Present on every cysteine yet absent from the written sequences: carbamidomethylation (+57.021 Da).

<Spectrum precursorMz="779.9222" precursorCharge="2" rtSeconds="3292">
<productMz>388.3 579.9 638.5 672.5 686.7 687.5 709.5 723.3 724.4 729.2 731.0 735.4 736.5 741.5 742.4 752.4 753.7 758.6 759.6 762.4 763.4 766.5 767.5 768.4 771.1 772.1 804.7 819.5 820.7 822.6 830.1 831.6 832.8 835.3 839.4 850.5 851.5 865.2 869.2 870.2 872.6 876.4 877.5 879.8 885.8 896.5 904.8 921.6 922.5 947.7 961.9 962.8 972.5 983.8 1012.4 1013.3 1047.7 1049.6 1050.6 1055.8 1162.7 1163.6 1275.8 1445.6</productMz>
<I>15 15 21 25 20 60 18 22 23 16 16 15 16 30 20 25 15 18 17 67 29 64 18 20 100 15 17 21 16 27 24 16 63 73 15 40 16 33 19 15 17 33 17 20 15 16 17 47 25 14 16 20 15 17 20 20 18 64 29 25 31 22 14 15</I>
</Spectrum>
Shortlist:
- WPLLQAYGLEGVGR, secure, 99%
Theoretical neutral mass: 1557.8304 Da | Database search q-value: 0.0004 | Protein match: DAAF9 N-terminal domain-containing protein (CHLRE_11g467556v5, A0A2K3D7A4) | Location: 191-204 | Protein's organism: Chlamydomonas reinhardtii | Measured neutral mass: 1557.830 Da | Order not fixed by the main ion series: W1-P2, G8-E10, G11-R14
Fragment ions: y4 (388.3); y7 (687.5); y8 (850.5); y9 (921.6); y10 (1049.6); y11 (1162.7); y12 (1275.8); b6 (709.5); b7 (872.6); b5 or y12++ (638.5); prec-H2O++ (771.1); y8 iso1 (851.5); y9 iso1 (922.5); y10 iso1 (1050.6); y11 iso1 (1163.6)

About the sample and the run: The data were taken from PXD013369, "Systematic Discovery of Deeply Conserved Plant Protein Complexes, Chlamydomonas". The biological material was derived from Chlamydomonas reinhardtii. The sample: run type: fraction series; material: whole cells; fraction: 50. Proteolysis: trypsin. Which fragmentation method? CID. MS2 resolution: low (0.5 m/z tolerance).